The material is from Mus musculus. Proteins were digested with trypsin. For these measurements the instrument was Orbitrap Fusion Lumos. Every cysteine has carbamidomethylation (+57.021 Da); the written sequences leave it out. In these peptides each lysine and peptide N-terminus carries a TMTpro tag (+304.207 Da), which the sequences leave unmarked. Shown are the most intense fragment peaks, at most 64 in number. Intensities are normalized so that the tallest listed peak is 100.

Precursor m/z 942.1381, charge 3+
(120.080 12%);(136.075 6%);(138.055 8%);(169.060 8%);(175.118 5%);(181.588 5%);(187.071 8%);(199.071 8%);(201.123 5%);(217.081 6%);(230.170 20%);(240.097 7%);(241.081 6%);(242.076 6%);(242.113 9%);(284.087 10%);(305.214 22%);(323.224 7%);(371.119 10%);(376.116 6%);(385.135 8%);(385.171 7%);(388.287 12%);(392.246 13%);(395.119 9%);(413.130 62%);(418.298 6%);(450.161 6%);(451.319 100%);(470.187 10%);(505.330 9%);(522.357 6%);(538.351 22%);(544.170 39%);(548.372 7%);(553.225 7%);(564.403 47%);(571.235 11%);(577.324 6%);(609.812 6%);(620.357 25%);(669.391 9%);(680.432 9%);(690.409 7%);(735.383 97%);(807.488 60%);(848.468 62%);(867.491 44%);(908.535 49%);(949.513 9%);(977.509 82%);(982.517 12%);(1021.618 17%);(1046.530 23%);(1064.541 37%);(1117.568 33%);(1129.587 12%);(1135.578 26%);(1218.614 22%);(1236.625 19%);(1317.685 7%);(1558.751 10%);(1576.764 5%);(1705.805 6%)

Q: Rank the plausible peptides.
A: SLDDLESATVS[Phospho]DGELTGADLK [0.90]; alternatively SLDDLESAT[Phospho]VSDGELTGADLK [0.10]

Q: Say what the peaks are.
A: y1 +K 451.32, y2 +L 564.40, y5 +GAD 807.49, y6 +T 908.54, y7 +L 1021.62, b1 +S 392.25, b2 +L 505.33, b3 +D 620.36, b4 +D 735.38, b5 +L 848.47, b6 +E 977.51, b7 +S 1064.54, b8 +A 1135.58, b9 +T 1236.63, b7-H2O 1046.53, b8-H2O 1117.57, b9-H2O 1218.61, b10-H2O 1317.69, b13-H3PO4 1576.76, b14-H3PO4 1705.81, a6 949.51, int(GE-H2O) 169.06, int(GE) 187.07, int(ES-H2O) 199.07, int(TV) 201.12, int(ES) 217.08, tag ion 305.21

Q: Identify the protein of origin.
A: Regulator of G-protein signaling 12 (Rgs12, Q8CGE9), residues 661 to 681.

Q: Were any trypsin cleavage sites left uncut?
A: Zero.

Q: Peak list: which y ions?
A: y1, y2, y5, y6 and y7.